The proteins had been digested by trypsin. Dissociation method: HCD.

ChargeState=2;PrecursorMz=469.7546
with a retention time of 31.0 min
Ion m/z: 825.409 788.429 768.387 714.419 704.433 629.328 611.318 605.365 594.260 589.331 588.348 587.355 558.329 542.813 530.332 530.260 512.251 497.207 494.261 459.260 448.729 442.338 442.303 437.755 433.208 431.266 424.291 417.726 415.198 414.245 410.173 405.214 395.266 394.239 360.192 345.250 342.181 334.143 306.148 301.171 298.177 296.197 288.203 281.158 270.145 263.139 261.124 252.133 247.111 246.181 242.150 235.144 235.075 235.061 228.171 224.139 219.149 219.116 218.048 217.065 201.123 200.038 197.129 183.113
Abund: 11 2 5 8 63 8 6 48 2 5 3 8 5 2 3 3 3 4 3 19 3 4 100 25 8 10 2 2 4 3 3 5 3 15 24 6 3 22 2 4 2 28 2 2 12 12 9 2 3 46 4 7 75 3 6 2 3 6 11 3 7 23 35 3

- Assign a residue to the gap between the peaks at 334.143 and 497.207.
  Observed difference: 163.064. Matching residue: tyrosine (Y). Residue mass: 163.063.

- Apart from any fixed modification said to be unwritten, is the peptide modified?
  Yes, it carries oxidation on M2.

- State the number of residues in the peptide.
  Residue count: 8.

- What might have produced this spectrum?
  #1 SM(ox)VYPVVK	99%

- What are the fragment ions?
  y2 (246.181); y3 (345.250); y4 (442.303); y5 (605.365); y6 (704.433); b2 (235.075); b3 (334.143); b4 (497.207); b5 (594.260); y2-H2O (228.171); y4-H2O (424.291); y7-NH3^2 (417.726); b2-H2O (217.065); b3-CH4SO (270.145); b4-CH4SO (433.208); b5-CH4SO (530.260); b6-CH4SO (629.328); a3 (306.148); precursor-CH4SO^2 (437.755); int. PV (197.129); int. M(ox)V-CO (219.116); int. VY-CO (235.144); int. M(ox)V (247.111); int. YP (261.124); int. VY (263.139); int. PVV (296.197); int. VYP (360.192); int. M(ox)VY (410.173); int. VYPV (459.260)